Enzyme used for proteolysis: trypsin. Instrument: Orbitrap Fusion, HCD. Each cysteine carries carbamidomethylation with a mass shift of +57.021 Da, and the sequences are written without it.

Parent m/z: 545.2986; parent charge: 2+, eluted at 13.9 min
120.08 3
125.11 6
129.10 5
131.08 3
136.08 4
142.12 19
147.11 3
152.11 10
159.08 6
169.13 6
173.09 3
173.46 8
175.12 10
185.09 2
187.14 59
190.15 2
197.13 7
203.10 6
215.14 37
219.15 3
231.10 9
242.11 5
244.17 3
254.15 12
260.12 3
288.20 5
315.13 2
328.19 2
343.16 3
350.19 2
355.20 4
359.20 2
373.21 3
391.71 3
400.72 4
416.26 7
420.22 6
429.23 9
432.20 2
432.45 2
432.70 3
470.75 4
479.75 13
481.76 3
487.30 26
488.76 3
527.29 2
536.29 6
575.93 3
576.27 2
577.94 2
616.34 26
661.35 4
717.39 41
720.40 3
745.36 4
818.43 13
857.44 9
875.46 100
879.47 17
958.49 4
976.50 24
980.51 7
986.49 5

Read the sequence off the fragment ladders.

The precursor is at m/z 545.2986, its charge is 2+, and its neutral mass is 1088.583 Da.

y series, reading in from the C-terminus, initial value water plus a proton (19.018):
y1 175.12: +156.10 = R
y2 288.20: +113.08 = L/I
y3 416.26: +128.06 = Q
y4 487.30: +71.04 = A
y5 616.34: +129.04 = E
y6 717.39: +101.05 = T
y7 818.43: +101.04 = T
y8 875.46: +57.03 = G
y9 976.50: +101.04 = T
From the end of the y ladder to the whole peptide (MH+): 113.09 = L/I

Starting from a proton (1.007), the b series reads from the N-terminus:
b2 215.14: +214.13 = a gap that fits L/I + T (order open)
b4 373.21: +158.07 = a gap that fits A + S, or G + T (order open)

The peptide comes out as LTGTTEAQLR, calculated mass 1088.583 Da. These steps cannot tell L from I.

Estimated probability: 99%
Peak labels: y1 = 175.12; y2 = 288.20; y3 = 416.26; y4 = 487.30; y5 = 616.34; y6 = 717.39; y6++ = 359.20; y7 = 818.43; y8 = 875.46; y9 = 976.50; y9++ = 488.76; b2 = 215.14; b4 = 373.21; y6-H2O++ = 350.19; y7-H2O++ = 400.72; y8-H2O = 857.44; y8-H2O++ = 429.23; y9-H2O = 958.49; y9-H2O++ = 479.75; b2-H2O = 197.13; b3-H2O = 254.15; b4-H2O = 355.20; a2 = 187.14; a3 = 244.17; prec-H2O++ = 536.29; int. TG-CO = 131.08; int. TG = 159.08; int. TT-H2O = 185.09; int. TT = 203.10; int. TE = 231.10; int. TGT-H2O = 242.11; int. TGT = 260.12